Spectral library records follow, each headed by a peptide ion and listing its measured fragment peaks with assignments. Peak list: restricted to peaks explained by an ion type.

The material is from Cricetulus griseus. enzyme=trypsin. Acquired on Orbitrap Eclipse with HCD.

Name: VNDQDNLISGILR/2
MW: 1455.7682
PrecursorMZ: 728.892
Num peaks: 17
175.119 15 y(1)
197.092 18 b(2)-NH3
214.119 23 b(2)
288.202 14 y(2)
329.146 15 b(3)
458.310 27 y(4)
545.337 100 y(5)
658.425 85 y(6)
771.508 22 y(7)
885.547 54 y(8)
983.563 22 y(9)-NH3
1000.579 59 y(9)
1111.590 16 y(10)-NH3
1128.631 22 y(10)
1169.573 27 b(11)
1243.677 30 y(11)
1244.674 32 y(11) isotope
Assignment confidence: very strong, 99%

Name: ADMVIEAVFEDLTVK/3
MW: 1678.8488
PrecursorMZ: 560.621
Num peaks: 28
159.076 5 a(2)
171.113 7 AV internal
187.071 16 b(2)
215.139 7 LT internal
243.133 11 IE internal
246.183 9 y(2)
249.122 13 FE-CO internal
277.118 8 FE internal
314.171 13 IEA internal
318.109 25 b(3)
330.163 7 DLT internal
347.228 16 y(3)
358.163 5 EDL internal
392.145 8 FED internal
413.238 7 VIEA internal
417.180 22 b(4)
426.229 15 y(7)^2+
505.231 6 FEDL internal
530.264 12 b(5)
575.337 38 y(5)
659.307 21 b(6)
704.379 58 y(6)
730.344 18 b(7)
833.439 6 y(7)-H2O
851.449 100 y(7)
950.526 11 y(8)
1021.563 10 y(9)
1150.599 7 y(10)
Assignment confidence: very strong, 99%

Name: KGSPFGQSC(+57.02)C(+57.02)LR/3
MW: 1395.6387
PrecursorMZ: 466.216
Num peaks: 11
175.118 77 y(1)
186.124 20 b(2)
370.209 63 b(4)
432.180 17 y(7)-NH3^2+
448.231 63 y(3)
517.277 25 b(5)
574.291 28 b(6)
608.261 60 y(4)
695.294 100 y(5)
863.347 29 y(7)-NH3
880.369 16 y(7)
Assignment confidence: very strong, 99%